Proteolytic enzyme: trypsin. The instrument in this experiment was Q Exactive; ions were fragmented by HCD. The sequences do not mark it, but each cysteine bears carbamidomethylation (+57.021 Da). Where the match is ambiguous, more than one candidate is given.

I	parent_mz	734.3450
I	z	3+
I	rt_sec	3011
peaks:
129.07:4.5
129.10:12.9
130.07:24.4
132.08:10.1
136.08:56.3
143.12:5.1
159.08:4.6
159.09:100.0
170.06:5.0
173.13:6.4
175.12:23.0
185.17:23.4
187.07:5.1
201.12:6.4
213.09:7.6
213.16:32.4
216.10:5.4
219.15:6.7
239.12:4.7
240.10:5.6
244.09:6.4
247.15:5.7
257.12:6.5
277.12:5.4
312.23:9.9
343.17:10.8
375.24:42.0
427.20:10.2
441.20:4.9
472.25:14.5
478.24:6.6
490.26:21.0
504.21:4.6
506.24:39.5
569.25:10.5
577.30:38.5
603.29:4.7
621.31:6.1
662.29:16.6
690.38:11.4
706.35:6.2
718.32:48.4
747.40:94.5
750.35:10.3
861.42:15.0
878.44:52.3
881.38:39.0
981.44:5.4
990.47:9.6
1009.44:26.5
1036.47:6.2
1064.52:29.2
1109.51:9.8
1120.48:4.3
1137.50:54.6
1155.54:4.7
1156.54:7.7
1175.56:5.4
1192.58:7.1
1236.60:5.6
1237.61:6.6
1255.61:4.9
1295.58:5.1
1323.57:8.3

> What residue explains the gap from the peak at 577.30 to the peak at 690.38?
The residue matching the gap of 113.08 is leucine or isoleucine (L/I), residue mass 113.08.

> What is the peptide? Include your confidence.
RGEYPDYQQWMGLSDSIR
Conf.: 99%

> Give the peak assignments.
[(159.09, "Imm-W"), (747.40, "y7"), (136.08, "Imm-Y"), (1137.50, "b9"), (878.44, "y8"), (718.32, "b6"), (375.24, "y3"), (506.24, "b4"), (881.38, "b7"), (577.30, "y5"), (1064.52, "y9"), (1009.44, "b8"), (175.12, "y1"), (490.26, "y4"), (662.29, "b10 2+"), (861.42, "y8-NH3"), (472.25, "y4-H2O"), (690.38, "y6"), (343.17, "b3"), (569.25, "b9 2+"), (1109.51, "a9"), (1323.57, "b10"), (213.09, "internal-PD"), (1192.58, "y10"), (478.24, "a4"), (257.12, "internal-QQ"), (173.13, "internal-LS-CO"), (201.12, "internal-LS"), (981.44, "a8"), (1175.56, "y10-NH3"), (187.07, "internal-GE"), (1295.58, "a10"), (441.20, "b7 2+"), (603.29, "b5"), (504.21, "internal-PDYQ"), (159.08, "internal-GE-CO"), (1120.48, "b9-NH3")]

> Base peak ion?
The peak at m/z 159.09 belongs to Imm-W, i.e. the immonium ion of tryptophan.

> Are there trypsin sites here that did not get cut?
Yes, 1; the enzyme did not cut after R1.

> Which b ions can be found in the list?
b3, b4, b5, b6, b7, b8, b9 and b10.